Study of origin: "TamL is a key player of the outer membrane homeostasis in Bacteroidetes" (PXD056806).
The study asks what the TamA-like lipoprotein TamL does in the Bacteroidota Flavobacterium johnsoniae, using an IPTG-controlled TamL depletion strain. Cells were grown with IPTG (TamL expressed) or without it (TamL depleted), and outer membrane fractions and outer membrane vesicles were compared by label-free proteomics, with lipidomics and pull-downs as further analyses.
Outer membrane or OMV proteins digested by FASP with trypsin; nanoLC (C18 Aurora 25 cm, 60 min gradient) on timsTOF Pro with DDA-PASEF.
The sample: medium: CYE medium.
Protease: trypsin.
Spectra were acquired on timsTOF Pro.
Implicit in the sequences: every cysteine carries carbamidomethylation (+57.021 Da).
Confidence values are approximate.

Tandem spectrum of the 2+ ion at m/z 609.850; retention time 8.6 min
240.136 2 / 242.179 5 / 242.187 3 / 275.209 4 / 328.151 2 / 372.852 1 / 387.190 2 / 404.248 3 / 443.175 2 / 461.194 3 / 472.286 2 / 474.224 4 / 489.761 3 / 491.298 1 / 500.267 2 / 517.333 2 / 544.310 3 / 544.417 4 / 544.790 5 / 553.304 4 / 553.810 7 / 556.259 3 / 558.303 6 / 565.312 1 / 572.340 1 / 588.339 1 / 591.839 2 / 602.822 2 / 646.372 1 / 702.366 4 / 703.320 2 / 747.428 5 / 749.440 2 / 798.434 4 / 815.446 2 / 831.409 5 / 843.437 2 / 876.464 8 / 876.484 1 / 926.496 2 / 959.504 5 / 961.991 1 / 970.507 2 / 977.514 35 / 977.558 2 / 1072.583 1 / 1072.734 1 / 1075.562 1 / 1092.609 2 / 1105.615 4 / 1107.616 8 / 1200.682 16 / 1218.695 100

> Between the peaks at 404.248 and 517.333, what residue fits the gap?
The difference is 113.085, which corresponds to leucine or isoleucine (L/I), residue mass 113.084.

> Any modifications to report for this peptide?
No, there is none to report.

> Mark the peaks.
y2 +KK = 275.21, y3 +E = 404.25, y4 +I = 517.33, y5 +E = 646.37, y6 +T = 747.43, y7 +E = 876.46, y8 +T = 977.51, y9 +K = 1105.62, y9^2 = 553.30, b2 +IK = 242.19, b6 = 702.37, b7 +I = 815.45, b9 +EK = 1072.58, y8-18 = 959.50, y9-18^2 = 544.31, y9-17^2 = 544.79, b7-17 = 798.43, b8-18 = 926.50, parent = 1218.70, int EIEK = 500.27

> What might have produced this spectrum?
1. IKTETEIEKK 0.99

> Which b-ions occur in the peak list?
b2, b6, b7 and b9.

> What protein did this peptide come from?
Protein involved in gliding motility SprD (SAMN05444388_108159, A0A1M5RII7), residues 1390 to 1399.